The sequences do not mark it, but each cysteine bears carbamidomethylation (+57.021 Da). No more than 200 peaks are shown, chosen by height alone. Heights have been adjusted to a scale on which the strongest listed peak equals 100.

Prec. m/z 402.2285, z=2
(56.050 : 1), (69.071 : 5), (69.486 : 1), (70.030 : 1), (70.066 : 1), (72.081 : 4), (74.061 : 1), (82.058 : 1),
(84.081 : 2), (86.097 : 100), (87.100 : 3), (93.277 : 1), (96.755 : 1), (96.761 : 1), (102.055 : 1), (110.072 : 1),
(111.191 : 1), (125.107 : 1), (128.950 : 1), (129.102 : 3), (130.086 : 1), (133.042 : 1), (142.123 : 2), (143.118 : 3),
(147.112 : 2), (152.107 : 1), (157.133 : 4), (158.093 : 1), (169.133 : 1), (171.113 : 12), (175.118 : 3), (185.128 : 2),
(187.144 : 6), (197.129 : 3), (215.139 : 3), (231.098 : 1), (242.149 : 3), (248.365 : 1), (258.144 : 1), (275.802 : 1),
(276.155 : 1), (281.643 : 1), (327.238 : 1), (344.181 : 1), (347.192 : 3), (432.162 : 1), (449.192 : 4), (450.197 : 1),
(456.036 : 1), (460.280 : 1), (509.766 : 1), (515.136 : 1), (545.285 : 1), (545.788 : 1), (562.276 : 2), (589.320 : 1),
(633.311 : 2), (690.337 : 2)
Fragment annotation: 86.097 immonium L/I, 187.144 a2, 157.133 internal-IA-CO, 129.102 y1-H2O, 87.100 immonium L/I isotope, 215.139 b2, 347.192 y3, 197.129 b2-H2O, 185.128 internal-IA, 84.081 immonium K-NH3, 147.112 y1, 130.086 y1-NH3, 460.280 y4, 589.320 y5, 102.055 immonium E, 74.061 immonium T, 276.155 y2, 231.098 internal-TE, 258.144 y2-H2O, 344.181 b3
Plausible peptides: {"LTEIAEK": 0.98}
Precursor mass error: -1.5 ppm
Share of listed intensity explained: 70%
Bond coverage: 5 of 6
Precursor neutral mass: 802.442 Da
Probably co-isolated: IGALCNR (2+), giving 171.113 b2, 175.118 y1, 242.149 b3, 449.192 y3, 562.276 y4, 633.311 y5, 690.337 y6

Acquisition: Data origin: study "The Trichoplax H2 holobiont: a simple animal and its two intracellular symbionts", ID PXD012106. Organism: Trichoplax sp. H2. Sample conditions: material: whole animals. Enzymatic digestion was performed using trypsin. Instrument and fragmentation method: Q Exactive, HCD.